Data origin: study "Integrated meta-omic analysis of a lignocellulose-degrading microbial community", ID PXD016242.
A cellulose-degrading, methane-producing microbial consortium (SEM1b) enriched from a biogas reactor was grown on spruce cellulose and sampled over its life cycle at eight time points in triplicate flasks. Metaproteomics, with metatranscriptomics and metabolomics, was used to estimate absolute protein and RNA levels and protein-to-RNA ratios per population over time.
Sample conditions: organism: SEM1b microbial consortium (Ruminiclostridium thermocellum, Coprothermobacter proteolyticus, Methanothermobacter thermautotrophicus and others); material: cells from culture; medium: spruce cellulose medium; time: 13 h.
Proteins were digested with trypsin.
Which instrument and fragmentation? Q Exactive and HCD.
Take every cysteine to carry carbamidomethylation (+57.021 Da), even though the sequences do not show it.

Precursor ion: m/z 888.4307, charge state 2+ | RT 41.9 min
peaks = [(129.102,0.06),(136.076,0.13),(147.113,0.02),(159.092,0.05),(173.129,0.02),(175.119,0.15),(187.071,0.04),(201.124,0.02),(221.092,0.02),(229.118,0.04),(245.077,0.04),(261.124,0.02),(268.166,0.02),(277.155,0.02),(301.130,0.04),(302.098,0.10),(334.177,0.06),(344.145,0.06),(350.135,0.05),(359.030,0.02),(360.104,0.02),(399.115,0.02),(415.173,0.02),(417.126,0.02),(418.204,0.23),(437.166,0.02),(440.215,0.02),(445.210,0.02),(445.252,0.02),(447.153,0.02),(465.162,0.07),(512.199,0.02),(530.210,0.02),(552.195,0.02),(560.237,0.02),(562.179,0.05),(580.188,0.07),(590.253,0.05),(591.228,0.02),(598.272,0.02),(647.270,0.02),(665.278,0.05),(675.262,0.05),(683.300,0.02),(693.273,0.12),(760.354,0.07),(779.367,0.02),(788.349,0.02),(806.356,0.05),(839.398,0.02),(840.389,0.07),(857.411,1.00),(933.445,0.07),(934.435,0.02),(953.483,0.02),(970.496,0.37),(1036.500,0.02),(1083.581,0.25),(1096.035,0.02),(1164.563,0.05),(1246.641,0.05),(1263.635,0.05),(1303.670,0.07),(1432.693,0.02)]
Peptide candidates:
1) LN[+0.9840]DEGYILPGLGDAGDR (prob. 0.98)
PTMs: deamidation on N2
Chemical formula: C76H118N20O29
Calculated mass: 1774.8374 Da
Share of listed intensity explained: 80%
Backbone bonds with an ion: 11 of 16
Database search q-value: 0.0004
Organism: Coprothermobacter proteolyticus
Precursor neutral mass: 1774.847 Da
Order not fixed by the main ion series: L1-N2, G10-L11, G12-D13, A14-D16
Fragment assignments:
* 857.411 = y9
* 970.496 = y10
* 1083.581 = y11
* 418.204 = y4
* 175.119 = y1
* 136.076 = immonium Y
* 693.273 = b6
* 302.098 = DEG internal
* 1303.670 = y13
* 760.354 = y8
* 465.162 = DEGY internal
* 840.389 = y9-NH3
* 344.145 = b3
* 334.177 = GYI internal
* 665.278 = a6
* 590.253 = y6
* 350.135 = EGY internal
* 1246.641 = y12
* 675.262 = b6-H2O
* 806.356 = b7
* 245.077 = DE internal
* 187.071 = EG internal
* 229.118 = b2
* 512.199 = b5-H2O
* 788.349 = b7-H2O
* 839.398 = y9-H2O
* 530.210 = b5
* 201.124 = a2
* 440.215 = PGLGD internal
* 221.092 = GY internal
* 417.126 = N[+0.9840]DEG internal
* 268.166 = LPG internal
* 277.155 = YI internal
* 360.104 = N[+0.9840]DE internal